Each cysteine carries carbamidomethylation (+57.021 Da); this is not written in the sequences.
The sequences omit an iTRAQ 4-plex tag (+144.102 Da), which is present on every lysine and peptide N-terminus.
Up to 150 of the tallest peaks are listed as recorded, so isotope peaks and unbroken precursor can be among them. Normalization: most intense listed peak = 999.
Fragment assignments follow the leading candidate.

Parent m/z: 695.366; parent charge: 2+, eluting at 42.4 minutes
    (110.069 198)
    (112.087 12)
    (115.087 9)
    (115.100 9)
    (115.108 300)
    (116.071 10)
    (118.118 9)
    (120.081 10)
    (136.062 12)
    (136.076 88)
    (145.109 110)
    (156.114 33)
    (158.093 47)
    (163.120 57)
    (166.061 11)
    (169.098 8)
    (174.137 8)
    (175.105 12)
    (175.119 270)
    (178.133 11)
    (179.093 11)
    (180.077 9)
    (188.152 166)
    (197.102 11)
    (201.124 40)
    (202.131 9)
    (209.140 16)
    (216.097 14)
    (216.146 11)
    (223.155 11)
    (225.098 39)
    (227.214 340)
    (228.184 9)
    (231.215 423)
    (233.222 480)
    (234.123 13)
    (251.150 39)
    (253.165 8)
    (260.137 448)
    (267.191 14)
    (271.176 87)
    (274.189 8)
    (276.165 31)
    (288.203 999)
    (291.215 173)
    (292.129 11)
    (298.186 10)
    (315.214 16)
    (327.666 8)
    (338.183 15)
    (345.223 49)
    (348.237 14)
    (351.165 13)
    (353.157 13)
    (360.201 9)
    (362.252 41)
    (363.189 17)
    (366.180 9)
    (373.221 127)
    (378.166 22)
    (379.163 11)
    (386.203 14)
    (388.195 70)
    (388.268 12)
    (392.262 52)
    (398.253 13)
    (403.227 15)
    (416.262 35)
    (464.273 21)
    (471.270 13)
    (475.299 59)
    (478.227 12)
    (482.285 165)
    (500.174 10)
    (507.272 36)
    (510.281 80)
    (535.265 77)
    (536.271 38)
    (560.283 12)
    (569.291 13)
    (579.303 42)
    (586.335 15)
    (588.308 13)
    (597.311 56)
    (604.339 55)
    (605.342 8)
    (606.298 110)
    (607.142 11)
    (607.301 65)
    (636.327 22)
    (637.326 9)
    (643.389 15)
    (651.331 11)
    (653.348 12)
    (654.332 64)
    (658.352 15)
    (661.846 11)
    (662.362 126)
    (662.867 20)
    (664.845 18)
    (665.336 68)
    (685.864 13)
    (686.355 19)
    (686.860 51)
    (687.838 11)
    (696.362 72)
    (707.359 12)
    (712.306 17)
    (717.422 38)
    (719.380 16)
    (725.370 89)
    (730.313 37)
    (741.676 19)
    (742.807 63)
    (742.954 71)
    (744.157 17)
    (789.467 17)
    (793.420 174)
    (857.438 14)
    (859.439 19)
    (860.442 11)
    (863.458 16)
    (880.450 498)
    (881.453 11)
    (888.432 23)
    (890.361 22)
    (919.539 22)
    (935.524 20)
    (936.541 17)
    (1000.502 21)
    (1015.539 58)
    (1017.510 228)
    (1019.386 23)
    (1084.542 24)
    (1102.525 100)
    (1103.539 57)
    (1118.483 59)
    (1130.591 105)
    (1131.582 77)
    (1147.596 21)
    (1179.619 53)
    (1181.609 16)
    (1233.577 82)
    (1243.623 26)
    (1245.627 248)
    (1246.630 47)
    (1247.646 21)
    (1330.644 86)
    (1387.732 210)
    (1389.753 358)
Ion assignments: 175.119 -> y(1) +R, 288.203 -> y(2) +I, 403.227 -> y(3) +D, 793.420 -> y(7), 880.450 -> y(8) +S, 1017.510 -> y(9) +H, 1130.591 -> y(10) +L, 260.137 -> b(1) +D, 373.221 -> b(2) +L, 510.281 -> b(3) +H, 597.311 -> b(4) +S, 654.332 -> b(5) +G, 327.666 -> b(5)²⁺, 725.370 -> b(6) +A, 363.189 -> b(6)²⁺, 888.432 -> b(7) +Y, 1102.525 -> b(9) +VD, 158.093 -> y(1)-NH3, 271.176 -> y(2)-NH3, 386.203 -> y(3)-NH3, 719.380 -> y(6)-NH3, 579.303 -> b(4)-H2O, 636.327 -> b(5)-H2O, 707.359 -> b(6)-H2O, 345.223 -> a(2), 482.285 -> a(3), 860.442 -> a(7), 686.355 -> precursor-H2O²⁺, 686.860 -> precursor-NH3²⁺, 197.102 -> internal-HS-CO, 216.097 -> internal-SGA, 223.155 -> internal-LH-CO, 225.098 -> internal-HS, 251.150 -> internal-LH, 292.129 -> internal-GAY, 338.183 -> internal-LHS, 353.157 -> internal-HSGA, 378.166 -> internal-YVD, 379.163 -> internal-SGAY, 110.069 -> imm. H, 112.087 -> imm. R-NH3, 136.076 -> imm. Y, 145.109 -> tag ion, 115.108 -> tag reporter, 637.326 -> b(5)-H2O M+1, 881.453 -> y(8) M+1
Best hit: DLHSGAYVDIR
Match confidence: 99%
Also possible: none
Elemental formula: C58[13C]3H96N17[15N]O19
Theoretical neutral mass: 1388.7170 Da
Explained intensity: 48%
Backbone bonds with an ion: 10 of 10
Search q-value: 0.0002
Order taken from the database: none

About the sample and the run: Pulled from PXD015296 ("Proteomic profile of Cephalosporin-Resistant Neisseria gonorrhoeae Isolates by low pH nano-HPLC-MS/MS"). The biological source of the sample is Neisseria gonorrhoeae. Cells grown 20 h on GC agar, lysed in urea/SDS with sonication, reduced, alkylated, acetone-precipitated, trypsin-digested, iTRAQ 4plex labelled and pooled; high-pH RP fractionation into 12 fractions; nano-LC C18 on Q Exactive. Experimental condition: material: cells; medium: GC agar; time: 20 h growth; extract: whole-cell lysate, tryptic peptides; itraq channels: reference strain ATCC 49226 (114) and three cephalosporin-resistant clinical isolates (115, 116, 117). Digestion: trypsin. The spectra were recorded on Q Exactive.